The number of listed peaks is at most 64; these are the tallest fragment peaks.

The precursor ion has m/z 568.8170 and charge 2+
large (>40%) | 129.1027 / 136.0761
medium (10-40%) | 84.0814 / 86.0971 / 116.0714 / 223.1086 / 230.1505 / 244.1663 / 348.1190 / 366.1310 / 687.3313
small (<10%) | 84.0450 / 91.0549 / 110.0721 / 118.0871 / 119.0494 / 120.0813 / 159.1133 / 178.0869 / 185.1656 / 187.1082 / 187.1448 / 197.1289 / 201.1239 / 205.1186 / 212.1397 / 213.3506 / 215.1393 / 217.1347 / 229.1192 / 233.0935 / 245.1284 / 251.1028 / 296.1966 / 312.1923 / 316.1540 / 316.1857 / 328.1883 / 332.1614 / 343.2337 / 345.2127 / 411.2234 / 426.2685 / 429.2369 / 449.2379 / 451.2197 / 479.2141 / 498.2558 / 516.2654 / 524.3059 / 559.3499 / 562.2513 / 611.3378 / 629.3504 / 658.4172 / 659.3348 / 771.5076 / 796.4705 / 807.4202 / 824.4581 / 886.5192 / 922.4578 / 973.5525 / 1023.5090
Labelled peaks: {"y1": 116.0714, "y2": 244.1663, "y3": 345.2127, "y5": 559.3499, "y6": 658.4172, "y7": 771.5076, "y8": 886.5192, "y9": 973.5525, "b2": 251.1028, "b3": 366.1310, "b4": 479.2141, "y3-NH3": 328.1883, "b2-H2O": 233.0935, "b3-H2O": 348.1190, "a2": 223.1086, "a4": 451.2197, "int TL-CO": 187.1448, "int TL-H2O": 197.1289, "int VT": 201.1239, "int TK-H2O": 212.1397, "int TL": 215.1393, "int DL": 229.1192, "int TK": 230.1505, "int SDL": 316.1540, "int TLT": 316.1857, "int LTK": 343.2337, "int DLVT": 429.2369, "K-NH3 immonium": 84.0814, "L/I immonium": 86.0971, "Y immonium": 136.0761}
Best hit: YSDLVTLTKP
Est. probability: 99%
Other contenders: nothing close
Modified residues: none
Chemical formula: C52H85N11O17
Monoisotopic mass: 1135.6125 Da
Precursor mass error: +6.1 ppm
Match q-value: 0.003
From protein: Ras GTPase-activating-like protein IQGAP1 (IQGAP1, P46940)
Residues: 1284-1293
Organism: Homo sapiens

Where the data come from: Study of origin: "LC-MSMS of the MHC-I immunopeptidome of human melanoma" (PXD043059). Sample: Homo sapiens. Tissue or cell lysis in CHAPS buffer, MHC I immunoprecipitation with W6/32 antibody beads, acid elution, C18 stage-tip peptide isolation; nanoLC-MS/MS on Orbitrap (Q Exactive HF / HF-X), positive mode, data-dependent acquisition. Experimental condition: extract: MHC class I immunoprecipitated peptides. There was no protease digestion in this experiment.